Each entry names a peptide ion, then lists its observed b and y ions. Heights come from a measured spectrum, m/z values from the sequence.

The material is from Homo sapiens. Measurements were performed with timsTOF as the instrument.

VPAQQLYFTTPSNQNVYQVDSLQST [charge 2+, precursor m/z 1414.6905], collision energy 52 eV
(535.272 886)(y5) (637.367 935)(b6) (650.299 1000)(y6) (800.430 715)(b7) (877.426 642)(y8) (947.499 976)(b8) (1040.490 886)(y9) (1048.546 553)(b9) (1149.594 553)(b10) (1447.722 398)(b13)
(1575.780 317)(b14) (1679.787 252)(y15) (1689.823 350)(b15)

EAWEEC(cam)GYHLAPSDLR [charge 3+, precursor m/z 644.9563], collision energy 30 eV
(288.203 451)(y2) (490.262 779)(y4) (516.209 478)(b4) (564.793 345)(y10^2) (587.315 841)(y5) (644.809 796)(y11^2) (658.352 903)(y6) (709.330 442)(y12^2) (771.436 513)(y7) (773.851 1000)(y13^2)
(866.891 814)(y14^2) (908.495 327)(y8)

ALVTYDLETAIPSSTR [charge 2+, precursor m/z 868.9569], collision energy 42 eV
(284.197 250)(b3) (363.199 263)(y3) (385.245 224)(b4) (450.231 332)(y4) (547.283 1000)(y5) (548.308 102)(b5) (660.367 487)(y6) (663.335 148)(b6) (731.405 352)(y7) (776.419 372)(b7)
(832.452 378)(y8) (905.461 171)(b8) (961.495 335)(y9) (1006.509 329)(b9) (1074.579 398)(y10) (1077.546 431)(b10) (1189.606 474)(y11) (1190.630 109)(b11) (1352.669 540)(y12) (1453.717 191)(y13)

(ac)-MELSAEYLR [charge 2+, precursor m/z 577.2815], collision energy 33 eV
(288.203 87)(y2) (303.101 363)(b2) (416.185 98)(b3) (451.266 212)(y3) (503.217 74)(b4) (580.309 433)(y4) (651.346 353)(y5) (738.378 1000)(y6) (851.462 346)(y7) (980.505 163)(y8)

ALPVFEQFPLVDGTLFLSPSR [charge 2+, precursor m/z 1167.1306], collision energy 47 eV
(359.204 278)(y3) (381.250 403)(b4) (446.236 153)(y4) (528.318 443)(b5) (559.320 312)(y5) (657.361 619)(b6) (706.388 1000)(y6) (785.419 284)(b7) (819.472 557)(y7) (932.488 699)(b8)
(977.541 591)(y9) (1029.540 239)(b9) (1142.625 199)(b10) (1191.637 295)(y11) (1241.693 369)(b11) (1401.774 341)(y13) (1548.842 210)(y14)

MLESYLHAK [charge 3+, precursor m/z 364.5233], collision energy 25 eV
(245.132 659)(b2) (424.219 748)(y7^2) (468.293 642)(y4) (473.229 667)(b8^2) (631.356 1000)(y5) (847.431 285)(y7)

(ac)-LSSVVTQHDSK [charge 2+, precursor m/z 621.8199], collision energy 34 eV
(243.134 726)(b2) (330.166 928)(b3) (349.172 765)(y3) (429.234 778)(b4) (486.231 562)(y4) (528.303 516)(b5) (715.337 294)(y6) (814.405 778)(y7) (913.474 229)(y8) (1000.506 405)(y9)
(1087.538 1000)(y10)

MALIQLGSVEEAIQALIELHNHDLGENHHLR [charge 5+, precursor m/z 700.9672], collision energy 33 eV
(203.085 212)(b2) (288.203 594)(y2) (425.262 279)(y3) (429.253 491)(b4) (557.312 545)(b5) (562.321 479)(y4) (670.396 1000)(b6) (671.324 442)(y11^2) (676.364 479)(y5) (727.417 533)(b7)
(739.853 873)(y12^2) (796.395 570)(y13^2) (814.449 509)(b8) (860.917 267)(y14^2) (862.428 352)(y7) (913.518 394)(b9) (917.459 594)(y15^2) (974.001 412)(y16^2) (975.512 394)(y8) (1009.519 333)(y17^2)
(1073.549 394)(y18^2) (1090.539 333)(y9) (1130.091 442)(y19^2) (1227.598 139)(y10) (1230.130 382)(y21^2) (1242.640 188)(b12) (1341.641 267)(y11)

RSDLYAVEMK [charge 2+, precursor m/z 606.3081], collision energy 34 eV
(278.153 306)(y2) (359.167 347)(b3) (407.196 122)(y3) (472.251 344)(b4) (506.264 191)(y4) (577.301 222)(y5) (635.315 453)(b5) (706.352 1000)(b6) (740.365 178)(y6) (805.420 297)(b7)
(853.449 125)(y7) (934.463 837)(b8) (1055.508 109)(y9) (1065.503 413)(b9)

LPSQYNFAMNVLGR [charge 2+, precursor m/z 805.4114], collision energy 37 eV
(232.140 440)(y2) (298.176 697)(b3) (345.224 367)(y3) (426.235 734)(b4) (444.293 862)(y4) (558.336 826)(y5) (589.298 385)(b5) (689.376 605)(y6) (703.341 440)(b6) (760.413 615)(y7)
(850.409 550)(b7) (907.482 385)(y8) (1021.525 459)(y9) (1052.487 807)(b9) (1184.588 1000)(y10) (1265.598 422)(b11) (1312.647 651)(y11) (1399.679 431)(y12) (1496.731 578)(y13)

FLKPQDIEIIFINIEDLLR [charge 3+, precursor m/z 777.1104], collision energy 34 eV
(401.287 698)(y3) (486.263 671)(b8^2) (516.314 403)(y4) (542.805 658)(b9^2) (566.822 698)(y9^2) (645.357 658)(y5) (672.882 1000)(b11^2) (758.441 530)(y6) (842.477 342)(b7) (842.987 181)(b14^2)
(872.484 826)(y7) (965.022 705)(b16^2) (971.520 584)(b8) (985.568 329)(y8) (1084.604 248)(b9) (1197.688 349)(b10)

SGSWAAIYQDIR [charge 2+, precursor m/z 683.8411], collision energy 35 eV
(288.203 343)(y2) (403.230 248)(y3) (418.172 430)(b4) (489.209 475)(b5) (531.289 694)(y4) (560.246 256)(b6) (673.330 380)(b7) (694.352 1000)(y5) (807.436 347)(y6) (836.394 231)(b8)
(878.473 562)(y7) (949.510 215)(y8) (1079.479 157)(b10) (1135.589 322)(y9)

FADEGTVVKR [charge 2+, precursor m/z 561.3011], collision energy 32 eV
(219.113 523)(b2) (303.214 229)(y2) (334.140 440)(b3) (402.282 349)(y3) (463.182 545)(b4) (501.351 309)(y4) (520.204 229)(b5) (602.398 342)(y5) (659.420 1000)(y6) (720.320 265)(b7)
(788.462 258)(y7) (903.489 509)(y8) (974.527 342)(y9)

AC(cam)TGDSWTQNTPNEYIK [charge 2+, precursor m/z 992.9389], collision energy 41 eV
(423.260 968)(y3) (763.398 1000)(y6) (778.282 798)(b7) (864.446 330)(y7) (1007.389 309)(b9) (1106.548 606)(y9) (1121.432 489)(b10)